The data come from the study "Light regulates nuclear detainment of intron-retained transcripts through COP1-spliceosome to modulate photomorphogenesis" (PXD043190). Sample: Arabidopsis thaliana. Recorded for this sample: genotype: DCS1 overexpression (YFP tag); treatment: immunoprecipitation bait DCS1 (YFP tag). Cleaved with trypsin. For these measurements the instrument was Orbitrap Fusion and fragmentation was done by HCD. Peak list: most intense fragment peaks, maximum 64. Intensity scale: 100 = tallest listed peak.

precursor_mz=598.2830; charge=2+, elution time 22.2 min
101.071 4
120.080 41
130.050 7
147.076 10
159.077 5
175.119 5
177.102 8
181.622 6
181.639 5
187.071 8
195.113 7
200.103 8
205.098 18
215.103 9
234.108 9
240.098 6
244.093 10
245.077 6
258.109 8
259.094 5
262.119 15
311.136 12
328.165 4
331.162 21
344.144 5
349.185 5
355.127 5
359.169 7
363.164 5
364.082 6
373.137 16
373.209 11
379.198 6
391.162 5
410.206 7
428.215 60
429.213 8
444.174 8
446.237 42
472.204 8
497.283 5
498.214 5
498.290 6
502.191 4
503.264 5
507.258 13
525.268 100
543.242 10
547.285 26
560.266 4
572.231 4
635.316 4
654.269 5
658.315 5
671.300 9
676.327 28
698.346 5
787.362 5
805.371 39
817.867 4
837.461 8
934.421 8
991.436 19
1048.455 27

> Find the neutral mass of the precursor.
Computed: 1194.551 Da. Method: (m/z − 1.00728) × 2.

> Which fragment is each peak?
mz,ion
147.08,y1
234.11,y2
331.16,y3
428.22,y4
525.27,y5
215.10,b2
344.14,b3
472.20,b4
543.24,b5
671.30,b6
130.05,y1-NH3
410.21,y4-H2O
507.26,y5-H2O
635.32,y6-H2O
654.27,b6-NH3
328.17,internal-QAQ
355.13,internal-DEQ-H2O
373.14,internal-DEQ
379.20,internal-PPPS
444.17,internal-DEQA
101.07,Q immonium

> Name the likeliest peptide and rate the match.
VDEQAQPPPSQ (confidence 99%)
Likely co-fragmented peptide: FGGEEETPSSR, charge 2, m/z 598.26; its peaks: y1 175.12, b2 205.10, b3 262.12, y3 349.19, b4 391.16, y4 446.24, y5 547.29, y6 676.33, y7 805.37, y9 991.44, y10 1048.46